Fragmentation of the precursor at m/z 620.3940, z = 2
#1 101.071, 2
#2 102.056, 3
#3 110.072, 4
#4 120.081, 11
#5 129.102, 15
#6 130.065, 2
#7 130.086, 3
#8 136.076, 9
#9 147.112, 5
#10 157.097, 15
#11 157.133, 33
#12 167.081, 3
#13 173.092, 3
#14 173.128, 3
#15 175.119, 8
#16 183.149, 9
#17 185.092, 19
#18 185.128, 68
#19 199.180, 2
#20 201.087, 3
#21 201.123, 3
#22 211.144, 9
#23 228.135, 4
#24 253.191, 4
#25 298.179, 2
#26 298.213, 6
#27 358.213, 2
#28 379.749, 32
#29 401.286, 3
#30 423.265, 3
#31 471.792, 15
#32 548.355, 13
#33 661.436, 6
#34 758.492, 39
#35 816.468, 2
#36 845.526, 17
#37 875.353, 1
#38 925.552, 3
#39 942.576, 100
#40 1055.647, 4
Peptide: ALLPSPLFLIR
Reliability: 99%
Mods: none | Chemical formula: C61H102N14O13 | Monoisotopic mass: 1238.7751 Da | Precursor mass error: -1.3 ppm | Matched intensity: 85% | Bonds covered: 8 of 10 | Source protein: Spermatogenesis-associated protein 31D1 (SPATA31D1, Q6ZQQ2) | Residues: 590-600 | Organism: Homo sapiens | Order not fixed by the main ion series: A1-L2
Labelled peaks:
- 175.119: y1
- 401.286: y3
- 548.355: y4
- 661.436: y5
- 758.492: y6
- 379.749: y6++
- 845.526: y7
- 423.265: y7++
- 942.576: y8
- 471.792: y8++
- 185.128: b2
- 298.213: b3
- 925.552: y8-NH3
- 157.133: a2
- 157.097: int(PS-CO)
- 167.081: int(PS-H2O)
- 183.149: int(LP-CO)
- 185.092: int(PS)
- 211.144: int(LP)
- 358.213: int(PLF)
- 120.081: immonium F

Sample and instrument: organism=Homo sapiens. The sample: material: ejaculated spermatozoa. Enzyme: trypsin. Fragmentation type: HCD.